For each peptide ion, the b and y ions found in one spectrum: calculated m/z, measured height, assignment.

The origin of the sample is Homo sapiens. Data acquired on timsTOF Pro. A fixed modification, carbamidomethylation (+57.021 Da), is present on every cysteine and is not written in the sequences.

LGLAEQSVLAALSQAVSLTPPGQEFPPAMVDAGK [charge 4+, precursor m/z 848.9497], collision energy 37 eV
275.171=88 "y3"
355.234=56 "b4"
443.229=97 "y9(2+)"
620.307=84 "y6"
699.367=59 "b7"
770.877=83 "y15(2+)"
788.397=71 "y8"
798.436=50 "b8"
821.401=100 "y16(2+)"
885.450=72 "y9"
911.520=75 "b9"
982.557=42 "b10"
1006.512=78 "y20(2+)"
1032.518=97 "y10"
1053.594=50 "b11"
1161.561=43 "y11"
1443.694=23 "y14"

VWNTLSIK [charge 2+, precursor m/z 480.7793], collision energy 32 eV
347.229=78 "y3"
460.313=100 "y4"
561.361=42 "y5"
675.404=55 "y6"
861.483=40 "y7"

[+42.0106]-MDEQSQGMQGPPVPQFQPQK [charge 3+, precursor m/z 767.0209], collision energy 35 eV
372.224=100 "y3"
436.735=90 "y7(2+)"
583.322=99 "y10(2+)"
611.833=89 "y11(2+)"
775.410=36 "y6"
872.462=65 "y7"
949.339=35 "b8"
1068.584=49 "y9"
1134.419=30 "b10"
1165.636=76 "y10"
1222.658=41 "y11"

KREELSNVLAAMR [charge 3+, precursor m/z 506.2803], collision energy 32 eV
285.203=6 "b2"
306.159=5 "y2"
328.690=5 "b5(2+)"
372.206=7 "b6(2+)"
377.197=23 "y3"
429.227=11 "b7(2+)"
431.234=5 "y8(2+)"
448.234=88 "y4"
478.762=4 "b8(2+)"
543.289=23 "b4"
552.297=3 "y10(2+)"
561.318=100 "y5"
656.373=12 "b5"
660.386=26 "y6"
743.405=19 "b6"
774.429=18 "y7"
857.448=35 "b7"
861.461=2 "y8"
956.516=7 "b8"
974.545=4 "y9"
1069.600=2 "b9"

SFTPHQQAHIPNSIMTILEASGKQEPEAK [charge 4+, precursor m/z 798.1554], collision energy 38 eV
336.155=27 "b3"
444.245=18 "y4"
517.744=32 "b9(2+)"
573.288=17 "y5"
574.286=100 "b10(2+)"
587.291=29 "y11(2+)"
643.833=53 "y12(2+)"
701.346=4 "y6"
845.412=29 "b15(2+)"
886.463=23 "y8"
897.421=20 "b8"
916.477=40 "y17(2+)"
952.478=36 "b17(2+)"
973.495=19 "y9"
973.499=23 "y18(2+)"
1022.025=34 "y19(2+)"
1034.480=5 "b9"
1044.532=30 "y10"
1147.564=14 "b10"
1173.575=10 "y11"
1631.831=11 "y15"

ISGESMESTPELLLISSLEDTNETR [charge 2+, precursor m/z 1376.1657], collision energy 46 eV
387.187=72 "b4"
519.252=91 "y4"
605.260=74 "b6"
620.300=49 "y5"
734.303=85 "b7"
922.382=100 "b9"
1151.517=79 "y10"
1264.602=79 "y11"
1374.646=40 "b13"
1377.686=98 "y12"
1600.814=65 "b15"

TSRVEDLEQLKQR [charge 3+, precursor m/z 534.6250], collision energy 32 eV
303.178=36 "y2"
431.272=56 "y3"
465.730=56 "b8(2+)"
544.357=75 "y4"
573.299=21 "b5"
672.415=100 "y5"
688.326=67 "b6"
801.410=45 "b7"
801.458=63 "y6"
930.453=93 "b8"
1058.511=13 "b9"

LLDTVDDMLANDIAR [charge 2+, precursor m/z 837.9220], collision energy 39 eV
227.175=12 "b2"
246.156=14 "y2"
342.202=32 "b3"
359.240=11 "y3"
443.250=26 "b4"
474.267=24 "y4"
542.318=24 "b5"
588.310=46 "y5"
657.345=19 "b6"
659.347=100 "y6"
772.372=15 "b7"
772.431=58 "y7"
903.413=17 "b8"
903.472=36 "y8"
1016.497=13 "b9"
1018.499=38 "y9"
1087.534=8 "b10"
1133.526=75 "y10"
1201.577=7 "b11"
1232.594=16 "y11"
1316.604=6 "b12"
1333.642=10 "y12"
1429.688=2 "b13"
1448.669=8 "y13"

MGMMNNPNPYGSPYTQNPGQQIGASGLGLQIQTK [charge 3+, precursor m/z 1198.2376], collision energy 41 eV
248.160=100 "y2"
376.219=66 "y3"
489.303=73 "y4"
565.193=16 "b5"
617.362=40 "y5"
679.236=57 "b6"
730.446=49 "y6"
771.436=63 "y15(2+)"
787.467=26 "y7"
848.473=86 "y17(2+)"
890.332=48 "b8"
900.551=40 "y8"
905.495=54 "y18(2+)"
957.573=39 "y9"
1044.605=50 "y10"
1150.106=49 "y22(2+)"
1172.663=20 "y12"
1222.132=83 "y24(2+)"
1285.747=46 "y13"
1655.665=28 "b15"

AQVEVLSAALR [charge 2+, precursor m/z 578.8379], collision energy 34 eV
359.240=38 "y3"
428.214=52 "b4"
430.277=39 "y4"
517.309=100 "y5"
630.393=44 "y6"
729.462=83 "y7"
858.504=38 "y8"
957.573=21 "y9"

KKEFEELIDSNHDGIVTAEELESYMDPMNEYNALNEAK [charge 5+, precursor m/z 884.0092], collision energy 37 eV
218.150=35 "y2"
347.193=100 "y3"
461.235=52 "y4"
461.735=59 "y8(2+)"
509.284=48 "b8(2+)"
574.320=26 "y5"
645.357=26 "y6"
697.324=36 "y12(2+)"
754.838=34 "y13(2+)"
759.400=32 "y7"
820.358=40 "y14(2+)"
878.431=40 "b15(2+)"
901.890=65 "y15(2+)"
922.463=52 "y8"
927.965=38 "b16(2+)"
945.406=60 "y16(2+)"
978.489=26 "b17(2+)"
1051.505=13 "y9"
1066.469=35 "y18(2+)"
1078.529=58 "b19(2+)"
1143.050=34 "b20(2+)"
1393.642=21 "y12"
1508.669=20 "y13"